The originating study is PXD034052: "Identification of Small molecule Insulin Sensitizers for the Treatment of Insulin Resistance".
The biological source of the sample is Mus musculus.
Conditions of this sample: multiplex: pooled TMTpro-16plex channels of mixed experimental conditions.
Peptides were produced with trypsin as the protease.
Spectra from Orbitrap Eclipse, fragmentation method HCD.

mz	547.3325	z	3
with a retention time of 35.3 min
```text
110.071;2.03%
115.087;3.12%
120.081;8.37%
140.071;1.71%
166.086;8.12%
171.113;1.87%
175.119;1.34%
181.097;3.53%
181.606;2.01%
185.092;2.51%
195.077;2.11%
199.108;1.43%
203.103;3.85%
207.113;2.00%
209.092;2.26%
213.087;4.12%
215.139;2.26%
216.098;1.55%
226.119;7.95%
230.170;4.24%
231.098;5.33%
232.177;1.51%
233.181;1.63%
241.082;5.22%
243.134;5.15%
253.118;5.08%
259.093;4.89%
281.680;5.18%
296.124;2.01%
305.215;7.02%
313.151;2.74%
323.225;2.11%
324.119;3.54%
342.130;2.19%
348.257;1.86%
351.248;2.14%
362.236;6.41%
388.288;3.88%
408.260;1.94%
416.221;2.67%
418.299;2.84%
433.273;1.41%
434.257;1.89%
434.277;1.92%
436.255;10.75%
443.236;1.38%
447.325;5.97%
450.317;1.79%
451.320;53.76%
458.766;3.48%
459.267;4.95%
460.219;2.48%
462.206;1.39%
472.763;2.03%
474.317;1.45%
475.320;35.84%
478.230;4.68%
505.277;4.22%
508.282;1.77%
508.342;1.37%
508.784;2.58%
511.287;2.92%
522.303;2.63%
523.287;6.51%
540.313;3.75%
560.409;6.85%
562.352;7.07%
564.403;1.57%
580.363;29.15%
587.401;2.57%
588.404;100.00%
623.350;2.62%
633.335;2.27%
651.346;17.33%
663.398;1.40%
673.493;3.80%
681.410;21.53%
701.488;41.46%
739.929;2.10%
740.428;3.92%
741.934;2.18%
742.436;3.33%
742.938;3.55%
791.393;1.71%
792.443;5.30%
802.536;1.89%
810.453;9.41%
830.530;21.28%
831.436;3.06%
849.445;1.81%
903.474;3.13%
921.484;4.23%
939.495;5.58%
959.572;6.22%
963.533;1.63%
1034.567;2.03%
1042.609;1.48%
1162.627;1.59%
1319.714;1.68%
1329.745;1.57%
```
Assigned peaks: y1 at 451.32, y2 at 580.36, y3 at 681.41, y4 at 810.45, y5 at 939.50, b1 at 362.24, b2 at 475.32, b3 at 588.40, b4 at 701.49, b5 at 830.53, b6 at 959.57, y2-H2O at 562.35, y2-H2O 2+ at 281.68, y3-H2O at 663.40, y4-H2O at 792.44, y5-H2O at 921.48, y6-H2O at 1034.57, b7-H2O at 1042.61, a2 at 447.33, a3 at 560.41, a4 at 673.49, a5 at 802.54, ET-CO internal at 203.10, ET-H2O internal at 213.09, IE-CO internal at 215.14, ET internal at 231.10, EE-H2O internal at 241.08, IE internal at 243.13, EE internal at 259.09, tag ion at 305.22
Peptide candidates:
1. [+304.2071]-GLLIEETEK[+304.2071]: 99%
PTMs: a TMTpro tag on the N-terminus and a TMTpro tag on K9
Formula: C61[13C]14H128N12[15N]4O23
Mass error: +4.1 ppm
Matched intensity: 66%
From protein: Spectrin beta chain, non-erythrocytic 1 (Sptbn1, Q62261)
Termini: one end was not made by the enzyme